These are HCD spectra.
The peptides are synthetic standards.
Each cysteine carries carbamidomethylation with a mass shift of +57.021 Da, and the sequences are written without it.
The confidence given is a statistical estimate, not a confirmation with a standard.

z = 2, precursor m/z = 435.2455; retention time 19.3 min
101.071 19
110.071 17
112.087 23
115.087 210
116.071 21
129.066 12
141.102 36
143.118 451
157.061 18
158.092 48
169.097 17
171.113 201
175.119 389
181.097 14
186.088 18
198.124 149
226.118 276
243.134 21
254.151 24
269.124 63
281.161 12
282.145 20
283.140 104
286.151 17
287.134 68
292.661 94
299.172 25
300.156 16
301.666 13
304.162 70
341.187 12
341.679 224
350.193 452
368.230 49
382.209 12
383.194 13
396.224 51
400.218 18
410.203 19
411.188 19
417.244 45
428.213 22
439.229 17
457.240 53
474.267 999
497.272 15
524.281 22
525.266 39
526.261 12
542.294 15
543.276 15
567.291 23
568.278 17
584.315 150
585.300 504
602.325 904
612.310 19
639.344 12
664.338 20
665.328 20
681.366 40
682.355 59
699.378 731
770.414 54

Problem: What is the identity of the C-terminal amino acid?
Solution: That is arginine (R).

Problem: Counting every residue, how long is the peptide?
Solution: Peptide length = 8 residues.

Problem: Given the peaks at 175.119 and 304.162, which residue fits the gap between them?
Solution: The gap comes to 129.043. The residue that fits is glutamate (E), residue mass 129.043.

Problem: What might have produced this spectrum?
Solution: VAPQGLER
Reliability: 99%

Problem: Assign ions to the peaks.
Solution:
  175.119 y1
  304.162 y2
  417.244 y3
  474.267 y4
  602.325 y5
  301.666 y5++
  699.378 y6
  350.193 y6++
  770.414 y7
  171.113 b2
  396.224 b4
  158.092 y1-NH3
  286.151 y2-H2O
  287.134 y2-NH3
  400.218 y3-NH3
  457.240 y4-NH3
  584.315 y5-H2O
  585.300 y5-NH3
  292.661 y5-H2O++
  681.366 y6-H2O
  682.355 y6-NH3
  341.187 y6-H2O++
  341.679 y6-NH3++
  143.118 a2
  368.230 a4
  141.102 AP-CO internal
  169.097 AP internal
  186.088 QG internal
  198.124 PQ-CO internal
  226.118 PQ internal
  243.134 LE internal
  282.145 GLE-H2O internal
  283.140 PQG internal
  299.172 QGL internal
  300.156 GLE internal
  428.213 QGLE internal
  525.266 PQGLE internal
  101.071 imm(Q)
  112.087 imm(R-NH3)

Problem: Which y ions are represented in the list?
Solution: y1, y2, y3, y4, y5, y6 and y7.

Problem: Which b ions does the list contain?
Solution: b2 and b4.